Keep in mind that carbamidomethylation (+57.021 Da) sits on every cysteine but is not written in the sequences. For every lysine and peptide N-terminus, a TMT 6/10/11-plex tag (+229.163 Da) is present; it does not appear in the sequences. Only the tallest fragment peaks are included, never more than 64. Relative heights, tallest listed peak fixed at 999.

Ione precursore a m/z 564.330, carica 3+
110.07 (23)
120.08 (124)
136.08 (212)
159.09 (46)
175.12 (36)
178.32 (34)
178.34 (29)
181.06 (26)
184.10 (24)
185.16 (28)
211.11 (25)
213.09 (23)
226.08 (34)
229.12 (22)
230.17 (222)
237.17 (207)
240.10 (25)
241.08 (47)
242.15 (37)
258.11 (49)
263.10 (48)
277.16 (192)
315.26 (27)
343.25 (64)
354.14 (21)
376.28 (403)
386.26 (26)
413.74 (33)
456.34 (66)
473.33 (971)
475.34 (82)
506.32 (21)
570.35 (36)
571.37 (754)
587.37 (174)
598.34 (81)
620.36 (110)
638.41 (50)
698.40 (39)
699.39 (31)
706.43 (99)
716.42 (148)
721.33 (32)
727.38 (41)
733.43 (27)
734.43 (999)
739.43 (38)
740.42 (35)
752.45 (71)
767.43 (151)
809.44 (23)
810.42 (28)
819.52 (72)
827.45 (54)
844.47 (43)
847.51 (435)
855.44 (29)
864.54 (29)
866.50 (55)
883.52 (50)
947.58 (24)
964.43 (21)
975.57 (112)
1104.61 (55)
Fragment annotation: 376.28 (y1) | 473.33 (y2) | 237.17 (y2++) | 587.37 (y3) | 716.42 (y4) | 844.47 (y5) | 343.25 (b1) | 456.34 (b2) | 571.37 (b3) | 734.43 (b4) | 847.51 (b5) | 975.57 (b6) | 1104.61 (b7) | 698.40 (y4-H2O) | 699.39 (y4-NH3) | 827.45 (y5-NH3) | 413.74 (y5-H2O++) | 315.26 (a1) | 706.43 (a4) | 819.52 (a5) | 947.58 (a6) | 229.12 (int. LD) | 240.10 (int. QE-H2O) | 258.11 (int. QE) | 136.08 (Imm-Y) | 230.17 (intact tag)
Candidate: LLDYLQENPK
Match confidence: 0.99
Modifications: only the fixed ones | Formula: C72[13C]8H129N15[15N]2O22 | Backbone bonds with an ion: 9 of 9 | From protein: B-cell lymphoma/leukemia 10 (BCL10, O95999) | Precursor neutral mass: 1689.968 Da

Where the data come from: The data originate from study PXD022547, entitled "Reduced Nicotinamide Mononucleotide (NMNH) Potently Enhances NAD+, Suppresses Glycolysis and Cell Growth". Sampled organism(s): Homo sapiens. Conditions of this sample: material: cultured cells. Proteolytic enzyme: trypsin. Fragmentation by HCD; spectra measured on Orbitrap Fusion Lumos.